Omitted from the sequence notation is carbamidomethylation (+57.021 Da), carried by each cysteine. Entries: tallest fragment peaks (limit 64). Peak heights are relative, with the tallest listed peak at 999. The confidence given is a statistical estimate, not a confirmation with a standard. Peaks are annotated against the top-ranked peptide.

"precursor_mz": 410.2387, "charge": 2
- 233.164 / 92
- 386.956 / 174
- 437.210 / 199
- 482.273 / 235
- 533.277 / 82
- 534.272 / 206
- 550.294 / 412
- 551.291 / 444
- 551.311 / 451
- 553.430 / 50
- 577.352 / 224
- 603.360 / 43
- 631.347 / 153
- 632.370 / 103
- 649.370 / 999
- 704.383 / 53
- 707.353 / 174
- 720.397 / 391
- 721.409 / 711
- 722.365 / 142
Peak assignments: 437.21: y3+; 550.29: y4+; 649.37: y5+; 720.40: y6+; 533.28: y4-NH3+; 631.35: y5-H2O+
Top candidate: VAVLFDR (0.99)
Modified residues: none; Elemental formula: C38H62N10O10; Theoretical neutral mass: 818.4650 Da; Matched intensity: 42%; Backbone bonds with an ion: 4 of 6; Source protein: Endonuclease III (nth, A0A0H3CCN1); Location: 35-41; Protein's organism: Caulobacter vibrioides; Precursor neutral mass: 818.463 Da

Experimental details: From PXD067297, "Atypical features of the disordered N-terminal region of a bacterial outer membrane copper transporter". Sample organism: Caulobacter vibrioides NA1000. The peptides come from proteins digested with trypsin. The instrument in this experiment was timsTOF Pro.